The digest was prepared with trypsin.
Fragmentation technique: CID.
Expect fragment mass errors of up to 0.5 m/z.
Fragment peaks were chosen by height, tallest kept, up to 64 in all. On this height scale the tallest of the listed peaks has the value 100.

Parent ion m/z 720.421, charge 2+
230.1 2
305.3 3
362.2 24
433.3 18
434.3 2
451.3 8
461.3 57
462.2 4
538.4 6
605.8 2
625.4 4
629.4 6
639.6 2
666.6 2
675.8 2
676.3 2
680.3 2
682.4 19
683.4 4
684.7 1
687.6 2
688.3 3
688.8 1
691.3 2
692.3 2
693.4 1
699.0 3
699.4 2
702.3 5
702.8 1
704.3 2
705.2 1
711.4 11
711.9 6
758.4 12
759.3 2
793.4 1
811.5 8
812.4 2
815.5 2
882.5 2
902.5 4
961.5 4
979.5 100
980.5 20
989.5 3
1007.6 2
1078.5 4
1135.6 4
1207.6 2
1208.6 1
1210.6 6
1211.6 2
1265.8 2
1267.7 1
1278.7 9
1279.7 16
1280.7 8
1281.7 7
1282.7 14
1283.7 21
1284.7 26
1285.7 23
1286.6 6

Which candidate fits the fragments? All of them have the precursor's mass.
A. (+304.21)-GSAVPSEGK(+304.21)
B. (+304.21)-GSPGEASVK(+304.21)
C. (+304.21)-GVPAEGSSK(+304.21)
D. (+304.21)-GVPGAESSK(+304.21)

C - (+304.21)-GVPAEGSSK(+304.21). Ion types: b and y; matched: 4 for A, 4 for B, 15 for C and 11 for D.

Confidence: 99%
Fragment matches: y1 +K(+304.21) 451.3, y2 +S 538.4, y3 +S 625.4, y4 +G 682.4, y5 +E 811.5, y6 +A 882.5, y7 +P 979.5, y8 +V 1078.5, b1 +(+304.21)-G 362.2, b2 +V 461.3, b4 +PA 629.4, b5 +E 758.4, b6 +G 815.5, b7 +S 902.5, b8 +S 989.5, a2 or y1-H2O 433.3, precursor-H2O^2 711.4, b2 13C 462.2, y4 13C 683.4, b5 13C 759.3, y5 13C 812.4, y7 13C 980.5